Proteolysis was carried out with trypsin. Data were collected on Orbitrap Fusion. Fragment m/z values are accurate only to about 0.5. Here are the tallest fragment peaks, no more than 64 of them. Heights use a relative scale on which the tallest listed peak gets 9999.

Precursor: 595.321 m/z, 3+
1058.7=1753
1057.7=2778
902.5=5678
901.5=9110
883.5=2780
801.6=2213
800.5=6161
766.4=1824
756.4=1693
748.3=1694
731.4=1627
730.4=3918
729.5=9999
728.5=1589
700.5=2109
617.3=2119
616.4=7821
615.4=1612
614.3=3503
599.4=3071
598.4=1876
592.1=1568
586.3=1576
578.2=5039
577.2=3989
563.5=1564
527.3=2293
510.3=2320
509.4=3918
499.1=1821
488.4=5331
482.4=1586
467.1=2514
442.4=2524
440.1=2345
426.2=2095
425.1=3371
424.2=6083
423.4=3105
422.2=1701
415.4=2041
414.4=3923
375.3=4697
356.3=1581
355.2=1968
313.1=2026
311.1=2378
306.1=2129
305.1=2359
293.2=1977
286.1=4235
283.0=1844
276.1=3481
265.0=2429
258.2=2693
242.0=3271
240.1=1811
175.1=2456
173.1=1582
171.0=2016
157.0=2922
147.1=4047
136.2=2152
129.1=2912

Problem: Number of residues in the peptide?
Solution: Number of residues: 16.

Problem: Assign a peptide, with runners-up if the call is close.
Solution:
* SSEYFIGVTAIQIVEK | 99%

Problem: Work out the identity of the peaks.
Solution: y1-H2O at 129.1; imm. Y at 136.2; y1 at 147.1; b2 at 175.1; y2-H2O at 258.2; y2 at 276.1; b3-H2O at 286.1; y3 at 375.3; b8++ or y8-H2O++ at 442.4; b4 at 467.1; y4 at 488.4; a5 or y11++ at 586.3; y5-H2O at 598.4; y5-NH3 at 599.4; b5 at 614.3; b5 isotope at 615.4; y5 at 616.4; y5 isotope at 617.3; y6 at 729.5; y6 isotope at 730.4; a7 at 756.4; b7-H2O at 766.4; y7 at 800.5; y7 isotope at 801.6; b8 at 883.5; y8 at 901.5; y8 isotope at 902.5; y10 at 1057.7; y10 isotope at 1058.7

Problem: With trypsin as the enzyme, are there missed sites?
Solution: It has none.

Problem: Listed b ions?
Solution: b2, b4, b5 and b8.